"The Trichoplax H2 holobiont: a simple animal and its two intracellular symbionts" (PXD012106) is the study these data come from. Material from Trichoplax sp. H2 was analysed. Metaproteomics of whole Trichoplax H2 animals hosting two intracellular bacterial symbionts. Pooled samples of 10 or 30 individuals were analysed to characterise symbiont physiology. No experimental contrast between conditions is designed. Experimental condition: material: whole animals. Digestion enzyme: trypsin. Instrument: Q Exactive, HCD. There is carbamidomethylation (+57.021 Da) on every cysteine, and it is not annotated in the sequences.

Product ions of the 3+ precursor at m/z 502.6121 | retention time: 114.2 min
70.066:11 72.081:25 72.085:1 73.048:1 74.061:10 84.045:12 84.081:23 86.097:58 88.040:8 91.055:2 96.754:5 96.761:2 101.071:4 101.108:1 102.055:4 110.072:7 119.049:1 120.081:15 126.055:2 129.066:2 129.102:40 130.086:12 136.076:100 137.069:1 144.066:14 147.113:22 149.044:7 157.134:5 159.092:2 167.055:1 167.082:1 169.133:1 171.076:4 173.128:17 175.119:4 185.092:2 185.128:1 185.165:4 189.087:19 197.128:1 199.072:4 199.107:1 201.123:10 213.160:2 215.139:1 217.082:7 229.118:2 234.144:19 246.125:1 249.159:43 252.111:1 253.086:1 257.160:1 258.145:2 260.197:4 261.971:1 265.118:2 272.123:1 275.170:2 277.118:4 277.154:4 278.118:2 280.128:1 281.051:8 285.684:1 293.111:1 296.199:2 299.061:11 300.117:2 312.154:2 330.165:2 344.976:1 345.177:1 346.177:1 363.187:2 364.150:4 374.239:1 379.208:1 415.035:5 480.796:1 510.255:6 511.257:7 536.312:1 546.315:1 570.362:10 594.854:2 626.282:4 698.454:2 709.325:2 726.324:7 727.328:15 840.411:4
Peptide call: DTTVEYVKPVVQK
Match probability: 99%
Close rivals: none found
Modifications: none
Molecular formula: C68H112N16O22
Monoisotopic mass: 1504.8137 Da
Precursor error: +0.5 ppm
Explained intensity: 49%
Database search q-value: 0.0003
Peak annotations: 70.066 imm. P, 72.081 imm. V, 74.061 y1++, 84.045 imm. E-H2O, 84.081 imm. K-NH3, 88.040 a1, 101.071 imm. Q, 101.108 imm. K, 102.055 imm. E, 129.102 y1-H2O, 130.086 y1-NH3, 136.076 imm. Y, 147.113 y1, 189.087 a2, 199.072 b2-H2O, 217.082 b2, 257.160 y2-H2O, 258.145 y2-NH3, 275.170 y2, 285.684 y5++, 296.199 int PVV, 300.117 b3-H2O, 312.154 int TVE-H2O, 330.165 int TVE, 374.239 y3, 480.796 y8++, 536.312 y9-H2O++, 570.362 y5, 594.854 y10++, 698.454 y6